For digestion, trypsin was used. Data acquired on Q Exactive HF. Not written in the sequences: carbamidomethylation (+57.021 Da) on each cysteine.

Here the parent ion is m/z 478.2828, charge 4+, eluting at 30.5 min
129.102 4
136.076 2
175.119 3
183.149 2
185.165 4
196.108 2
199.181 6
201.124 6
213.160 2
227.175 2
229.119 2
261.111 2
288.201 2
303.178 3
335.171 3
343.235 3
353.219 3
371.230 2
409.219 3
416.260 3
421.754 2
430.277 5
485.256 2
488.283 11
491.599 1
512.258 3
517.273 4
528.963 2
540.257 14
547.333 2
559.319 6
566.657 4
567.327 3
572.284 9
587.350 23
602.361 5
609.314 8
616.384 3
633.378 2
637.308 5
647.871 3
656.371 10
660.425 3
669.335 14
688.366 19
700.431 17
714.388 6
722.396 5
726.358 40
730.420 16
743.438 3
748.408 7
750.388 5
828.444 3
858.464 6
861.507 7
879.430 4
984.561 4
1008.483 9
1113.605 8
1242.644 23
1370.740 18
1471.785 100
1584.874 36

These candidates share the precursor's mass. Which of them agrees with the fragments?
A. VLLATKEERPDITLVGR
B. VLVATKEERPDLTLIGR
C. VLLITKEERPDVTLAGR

Answer: C

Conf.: 99%
Peak annotations: {"y1": 175.12, "y3": 303.18, "y4": 416.26, "y6": 616.38, "y9": 984.56, "y10": 1113.61, "y11": 1242.64, "y12": 1370.74, "y13": 1471.79, "y14": 1584.87, "y14+++": 528.96, "y15+++": 566.66, "b2": 213.16, "b11++": 647.87, "a2": 185.17, "internal LL-CO": 199.18, "internal VT": 201.12, "internal LL": 227.18, "internal ITK": 343.24}